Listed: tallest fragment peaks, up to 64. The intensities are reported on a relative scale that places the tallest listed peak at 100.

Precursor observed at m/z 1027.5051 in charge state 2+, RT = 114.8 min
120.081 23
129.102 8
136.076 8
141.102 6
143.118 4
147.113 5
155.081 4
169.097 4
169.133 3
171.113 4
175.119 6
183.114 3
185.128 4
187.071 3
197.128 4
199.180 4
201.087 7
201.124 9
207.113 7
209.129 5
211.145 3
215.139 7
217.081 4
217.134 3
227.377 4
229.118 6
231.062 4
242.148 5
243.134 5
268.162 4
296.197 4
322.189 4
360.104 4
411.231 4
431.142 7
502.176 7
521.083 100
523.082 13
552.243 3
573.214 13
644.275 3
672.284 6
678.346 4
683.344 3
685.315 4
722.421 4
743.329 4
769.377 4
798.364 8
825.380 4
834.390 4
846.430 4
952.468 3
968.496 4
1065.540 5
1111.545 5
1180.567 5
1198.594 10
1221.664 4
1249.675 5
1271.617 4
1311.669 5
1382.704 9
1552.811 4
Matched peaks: 229.12: y2-H2O; 231.06: b2; 242.15: internal-AAV; 322.19: internal-IHA; 360.10: b3; 431.14: b4; 502.18: b5; 573.21: b6; 672.28: b7; 743.33: b8; 798.36: y7; 1111.55: y10; 1180.57: y11-H2O; 1198.59: y11; 1311.67: y12; 1382.70: y13; 1552.81: y15
Peptide: DDEAAAVALSSLIHALDDLD
Conf.: 0.99
Alternatives: none close
Calculated mass: 2052.9851 Da
Bonds covered: 10 of 19
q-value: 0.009
Protein match: X-ray repair cross-complementing protein 5 (XRCC5, P13010)
Organism: Homo sapiens
Measured neutral mass: 2052.996 Da
Termini: one end was not made by the enzyme
Residues whose order the peaks leave open: S11-I13, H14-D20

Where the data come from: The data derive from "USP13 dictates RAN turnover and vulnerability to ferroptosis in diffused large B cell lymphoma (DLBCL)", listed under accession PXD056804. The sample was taken from Homo sapiens. The sample: strain: HEK293T; material: cells; genotype: empty vector; medium: DMEM with 10% fetal bovine serum; time: 48 h after transfection. The peptides come from proteins digested with trypsin. The mass spectrometer used was Q Exactive, with HCD as the fragmentation method.